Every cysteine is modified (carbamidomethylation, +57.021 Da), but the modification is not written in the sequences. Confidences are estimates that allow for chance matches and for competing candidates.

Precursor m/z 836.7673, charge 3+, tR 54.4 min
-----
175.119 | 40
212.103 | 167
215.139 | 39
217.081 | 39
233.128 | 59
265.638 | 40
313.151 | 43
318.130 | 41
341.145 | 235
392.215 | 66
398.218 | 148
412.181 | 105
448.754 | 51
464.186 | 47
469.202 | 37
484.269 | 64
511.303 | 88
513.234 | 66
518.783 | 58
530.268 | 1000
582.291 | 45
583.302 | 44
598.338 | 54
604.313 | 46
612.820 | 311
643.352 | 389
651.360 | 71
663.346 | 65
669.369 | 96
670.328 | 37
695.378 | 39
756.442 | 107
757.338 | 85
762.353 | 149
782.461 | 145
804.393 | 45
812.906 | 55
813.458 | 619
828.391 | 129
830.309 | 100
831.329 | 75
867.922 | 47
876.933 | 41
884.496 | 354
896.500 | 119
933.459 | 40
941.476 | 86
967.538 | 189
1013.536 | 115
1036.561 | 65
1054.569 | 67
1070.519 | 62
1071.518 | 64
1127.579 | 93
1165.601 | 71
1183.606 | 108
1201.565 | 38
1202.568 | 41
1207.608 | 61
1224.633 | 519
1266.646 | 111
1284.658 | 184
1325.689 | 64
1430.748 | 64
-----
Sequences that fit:
1) FIHLSALNASETPNEAGLLPNGSR - 0.99
Mods: none | Chemical formula: C109H174N32O36 | Monoisotopic mass: 2507.2769 Da | Intensity explained: 83% | Bonds covered: 18 of 23 | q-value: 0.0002 | Protein: NADH dehydrogenase [ubiquinone] 1 alpha subcomplex subunit 9, mitochondrial (PSYICH_LOCUS11014, A0A9P0GI26) | Observed mass: 2507.280 Da | Order not shown by the fragments: F1-H3, P20-S23
Marked peaks: 175.119 = y(1); 530.268 = y(5); 265.638 = y(5)²⁺; 643.352 = y(6); 756.442 = y(7); 813.458 = y(8); 884.496 = y(9); 1013.536 = y(10); 1127.579 = y(11); 1224.633 = y(12); 612.820 = y(12)²⁺; 1325.689 = y(13); 663.346 = y(13)²⁺; 398.218 = b(3); 511.303 = b(4); 598.338 = b(5); 669.369 = b(6); 782.461 = b(7); 896.500 = b(8); 448.754 = b(8)²⁺; 967.538 = b(9); 484.269 = b(9)²⁺; 1054.569 = b(10); 1183.606 = b(11); 1284.658 = b(12); 812.906 = b(15)²⁺; 876.933 = b(17)²⁺; 1207.608 = y(12)-NH3; 604.313 = y(12)-NH3²⁺; 651.360 = b(6)-H2O; 1036.561 = b(10)-H2O; 518.783 = b(10)-H2O²⁺; 1165.601 = b(11)-H2O; 583.302 = b(11)-H2O²⁺; 1266.646 = b(12)-H2O; 804.393 = b(15)-NH3²⁺; 867.922 = b(17)-H2O²⁺; 212.103 = int. PN; 217.081 = int. SE; 313.151 = int. TPN; 318.130 = int. SET; 341.145 = int. PNE; 412.181 = int. PNEA; 469.202 = int. PNEAG; 582.291 = int. PNEAGL

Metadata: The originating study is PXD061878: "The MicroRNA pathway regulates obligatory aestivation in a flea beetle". The sample is from Psylliodes chrysocephalus. Sample details: material: whole body, adult females (pool of 4). Enzyme used for proteolysis: trypsin. Fragmentation was carried out by HCD, with Q Exactive as the instrument.